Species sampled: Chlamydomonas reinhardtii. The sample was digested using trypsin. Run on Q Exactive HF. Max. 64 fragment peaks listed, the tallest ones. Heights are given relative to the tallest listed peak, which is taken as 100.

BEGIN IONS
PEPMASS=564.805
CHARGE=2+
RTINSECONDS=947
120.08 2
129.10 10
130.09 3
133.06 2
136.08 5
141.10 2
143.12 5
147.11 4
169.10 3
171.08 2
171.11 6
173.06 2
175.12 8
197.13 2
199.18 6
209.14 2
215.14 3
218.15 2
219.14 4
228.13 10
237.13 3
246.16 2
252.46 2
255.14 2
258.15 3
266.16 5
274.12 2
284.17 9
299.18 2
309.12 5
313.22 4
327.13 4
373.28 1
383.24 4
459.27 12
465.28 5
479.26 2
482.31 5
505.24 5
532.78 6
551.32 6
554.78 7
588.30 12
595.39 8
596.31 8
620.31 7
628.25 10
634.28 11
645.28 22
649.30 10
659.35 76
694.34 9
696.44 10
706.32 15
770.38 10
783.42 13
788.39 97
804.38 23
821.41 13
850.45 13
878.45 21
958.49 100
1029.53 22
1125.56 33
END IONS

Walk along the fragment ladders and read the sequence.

For the precursor at m/z 564.805 in charge state 2+, the neutral mass is 1127.595 Da.

The y series is read from the C-terminus and starts from water plus a proton (19.018):
y1 175.12: +156.10 = R
y2 246.16: +71.04 = A
y ion 459.27: +213.11 = perhaps G + R, or N + V (order unknown)
y ion 588.30: +129.03 = E
y ion 659.35: +71.05 = A
y ion 788.39: +129.04 = E
y ion 958.49: +170.10 = perhaps A + V, or G + L/I (order unknown)
y ion 1029.53: +71.04 = A
Gap between the last y ion and the whole peptide (MH+): 99.07 = V

For the b series, read from the N-terminus and start from a proton (1.007):
b2 171.11: +170.10 = perhaps A + V, or G + L/I (order unknown)
b3 228.13: +57.02 = G

From b 228.13, y 788.39 and the neutral mass: 113.09 = L/I

From these steps alone: VAGLEAE<213.11>AR. L is written for L/I.

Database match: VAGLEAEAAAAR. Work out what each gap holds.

213.11: AAA, 213.111 by calculation
The whole peptide comes to 1127.593 Da, against 1127.595 measured.

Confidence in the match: 0.99
Explained peaks: 175.12 y1 | 246.16 y2 | 459.27 y5 | 588.30 y6 | 659.35 y7 | 788.39 y8 | 958.49 y10 | 1029.53 y11 | 171.11 b2 | 228.13 b3 | 770.38 y8-18 | 143.12 a2